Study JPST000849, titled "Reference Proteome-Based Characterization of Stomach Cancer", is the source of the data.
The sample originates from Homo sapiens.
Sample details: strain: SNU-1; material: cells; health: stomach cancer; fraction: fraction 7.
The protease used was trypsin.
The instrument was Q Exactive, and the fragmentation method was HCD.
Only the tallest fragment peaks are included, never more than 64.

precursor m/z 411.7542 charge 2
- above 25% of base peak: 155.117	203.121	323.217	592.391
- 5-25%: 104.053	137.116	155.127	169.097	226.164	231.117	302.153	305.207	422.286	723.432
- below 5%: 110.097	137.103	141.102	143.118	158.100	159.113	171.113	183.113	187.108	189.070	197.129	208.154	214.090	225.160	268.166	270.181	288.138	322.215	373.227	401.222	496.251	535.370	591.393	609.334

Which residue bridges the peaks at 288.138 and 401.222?
It works out to 113.084, which fits leucine or isoleucine (L/I) (residue mass 113.084).

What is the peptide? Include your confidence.
VMGLVPAK[+8.0142] (very high, 99%)

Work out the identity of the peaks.
M immonium 104.053
y1-H2O 137.116
int(PA-CO) 141.102
int(GL-CO) 143.118
y1 155.127
int(PA) 169.097
int(GL) 171.113
int(MG) 189.070
int(VP) 197.129
a2 203.121
y2-H2O 208.154
y2 226.164
b2 231.117
int(VPA) 268.166
int(GLV) 270.181
b3 288.138
int(MGL) 302.153
y3-H2O 305.207
y3 323.217
a4 373.227
b4 401.222
y4 422.286
y5 535.370
y6 592.391
y7 723.432

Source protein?
Fatty acid synthase (FASN, P49327), residues 1613 to 1620.

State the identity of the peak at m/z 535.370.
m/z 535.370: y5, the last 5 residues (LVPAK), charge 1+.